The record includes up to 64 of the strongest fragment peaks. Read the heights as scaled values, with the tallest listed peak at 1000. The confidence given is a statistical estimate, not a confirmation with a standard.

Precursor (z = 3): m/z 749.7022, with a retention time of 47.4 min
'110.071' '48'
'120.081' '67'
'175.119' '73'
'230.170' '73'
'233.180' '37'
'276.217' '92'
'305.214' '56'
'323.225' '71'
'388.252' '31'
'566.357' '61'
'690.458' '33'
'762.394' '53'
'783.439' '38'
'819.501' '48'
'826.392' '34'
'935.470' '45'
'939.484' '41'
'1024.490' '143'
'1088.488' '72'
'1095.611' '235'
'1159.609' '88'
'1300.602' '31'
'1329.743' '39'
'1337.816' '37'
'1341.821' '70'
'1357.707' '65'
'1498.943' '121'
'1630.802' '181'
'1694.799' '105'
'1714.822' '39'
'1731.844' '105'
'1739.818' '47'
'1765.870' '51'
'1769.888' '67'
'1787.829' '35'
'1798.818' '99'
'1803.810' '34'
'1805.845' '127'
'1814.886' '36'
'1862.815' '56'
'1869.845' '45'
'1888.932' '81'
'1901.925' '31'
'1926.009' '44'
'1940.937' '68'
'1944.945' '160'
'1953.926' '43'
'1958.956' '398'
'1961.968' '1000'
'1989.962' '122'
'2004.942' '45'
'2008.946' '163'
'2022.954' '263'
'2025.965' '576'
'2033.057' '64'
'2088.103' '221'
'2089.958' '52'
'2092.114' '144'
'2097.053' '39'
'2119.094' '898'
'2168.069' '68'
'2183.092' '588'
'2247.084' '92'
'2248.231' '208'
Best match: (tmtpro)-M(ox)TGSEFDFEEM(ox)K(tmtpro)R
Estimated probability: 90%
Molecular formula: C84[13C]14H153N19[15N]4O32S2; Error: +0.1 ppm; Bond coverage: 4 of 12; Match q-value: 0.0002; Protein: Rab GDP dissociation inhibitor beta (Gdi2, P50399); Residues: 424-436; Precursor neutral mass: 2246.085 Da; Residues the ladder does not order: M1-T2, G3-E5, F6-D7, F8-K12
Peak assignments: y1 175.12; y6 1159.61; y11 1694.80; b5 826.39; b7 1088.49; y3-CH4SO 690.46; y4-CH4SO 819.50; y6-CH4SO 1095.61; y8-CH4SO 1357.71; y11-CH4SO 1630.80; y12-CH4SO 1731.84; b5-CH4SO 762.39; b7-CH4SO 1024.49; b9-CH4SO 1300.60; precursor 2247.08; imm F 120.08; tag ion 305.21

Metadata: The sample under study is from Rattus norvegicus. Sample conditions: material: hippocampus; time: aged (70 weeks old at start); tmt mix: ethanol gavage and water gavage rats; fraction: 17. Digested with trypsin. Acquisition was done on Q Exactive HF.